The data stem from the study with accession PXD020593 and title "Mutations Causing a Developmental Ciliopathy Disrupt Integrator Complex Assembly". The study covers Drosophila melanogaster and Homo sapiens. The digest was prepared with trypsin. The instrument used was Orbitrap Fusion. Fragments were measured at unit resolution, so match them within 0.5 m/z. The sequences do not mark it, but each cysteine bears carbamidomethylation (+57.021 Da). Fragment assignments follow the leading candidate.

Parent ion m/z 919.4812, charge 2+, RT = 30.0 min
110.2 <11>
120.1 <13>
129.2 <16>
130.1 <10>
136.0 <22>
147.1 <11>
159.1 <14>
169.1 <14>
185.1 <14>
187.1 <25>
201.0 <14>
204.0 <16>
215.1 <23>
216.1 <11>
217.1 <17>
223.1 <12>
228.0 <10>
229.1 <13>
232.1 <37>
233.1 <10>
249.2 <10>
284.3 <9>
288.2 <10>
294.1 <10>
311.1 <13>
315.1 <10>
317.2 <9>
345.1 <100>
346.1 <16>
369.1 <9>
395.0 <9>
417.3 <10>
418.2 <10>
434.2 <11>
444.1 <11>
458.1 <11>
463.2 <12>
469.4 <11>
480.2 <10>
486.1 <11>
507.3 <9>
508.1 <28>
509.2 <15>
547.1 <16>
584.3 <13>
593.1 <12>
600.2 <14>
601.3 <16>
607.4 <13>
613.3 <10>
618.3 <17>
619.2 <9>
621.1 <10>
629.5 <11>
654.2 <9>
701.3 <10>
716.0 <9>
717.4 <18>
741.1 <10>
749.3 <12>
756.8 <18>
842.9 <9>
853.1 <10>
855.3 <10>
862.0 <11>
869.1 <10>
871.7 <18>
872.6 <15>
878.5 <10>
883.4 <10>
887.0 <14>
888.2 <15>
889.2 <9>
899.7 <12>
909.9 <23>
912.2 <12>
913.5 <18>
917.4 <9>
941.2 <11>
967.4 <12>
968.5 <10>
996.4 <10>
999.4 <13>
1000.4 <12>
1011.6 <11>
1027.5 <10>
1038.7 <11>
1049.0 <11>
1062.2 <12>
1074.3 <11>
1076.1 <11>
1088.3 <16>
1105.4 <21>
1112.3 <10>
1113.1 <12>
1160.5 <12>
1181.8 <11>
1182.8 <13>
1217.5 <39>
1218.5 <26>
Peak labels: y1 +K (147.1), y4 +SSL (434.2), y5 +I (547.1), y6 +A (618.3), y7 +V (717.4), y9 +PV (913.5), y11 +CS (1160.5), y12 +G (1217.5), b2 +CA (232.1), b3 +I (345.1), b4 +Y (508.1), y6-NH3 (601.3), a2 (204.0), a4 (480.2), imm Y (136.0), y12 isotope (1218.5)
Best hit: CAIYIGCSPVVAISSLK - 99%
Calculated monoisotopic mass: 1836.9478 Da
Mass error: +0.0 ppm
Bonds covered: 11 of 16
Neutral mass: 1836.948 Da